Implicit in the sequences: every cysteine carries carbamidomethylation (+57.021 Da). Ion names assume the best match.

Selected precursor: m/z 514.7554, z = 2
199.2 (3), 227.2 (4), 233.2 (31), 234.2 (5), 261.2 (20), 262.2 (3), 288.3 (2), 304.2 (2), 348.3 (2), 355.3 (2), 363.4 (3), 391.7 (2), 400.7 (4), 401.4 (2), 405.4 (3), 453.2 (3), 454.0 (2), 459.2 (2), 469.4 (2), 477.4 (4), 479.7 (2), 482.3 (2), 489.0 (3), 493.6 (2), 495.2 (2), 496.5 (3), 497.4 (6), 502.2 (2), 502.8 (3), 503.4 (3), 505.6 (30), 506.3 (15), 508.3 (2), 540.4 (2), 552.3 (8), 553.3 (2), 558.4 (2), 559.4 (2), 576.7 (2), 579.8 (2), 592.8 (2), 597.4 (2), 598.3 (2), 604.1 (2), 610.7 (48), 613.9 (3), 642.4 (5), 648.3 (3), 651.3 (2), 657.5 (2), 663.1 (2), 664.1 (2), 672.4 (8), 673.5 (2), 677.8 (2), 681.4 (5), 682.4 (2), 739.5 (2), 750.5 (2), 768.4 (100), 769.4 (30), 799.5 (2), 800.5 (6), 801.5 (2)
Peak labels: 304.2: y2 +ER, 405.4: y3 +T, 552.3: y4 +F, 681.4: y5 +E, 768.4: y6 +S, 261.2: b2 +FI, 348.3: b3 +S, 477.4: b4 +E, 750.5: y6-H2O, 459.2: b4-H2O, 233.2: a2, 505.6: p-H2O++, 553.3: y4 M+1, 682.4: y5 M+1, 769.4: y6 M+1
ID: FISEFTER (confidence 99%)
Mods: none
Formula: C47H69N11O15
Calculated mass: 1027.4975 Da
Error: -1.2 ppm
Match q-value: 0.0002
Protein's organism: Magallana gigas
Neutral mass: 1027.496 Da

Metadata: Source organism: Magallana gigas. Sample conditions: material: gill mitochondria; extract: phosphoprotein-enriched mitochondrial proteins. Enzyme: trypsin. Fragment m/z values are accurate only to about 0.5.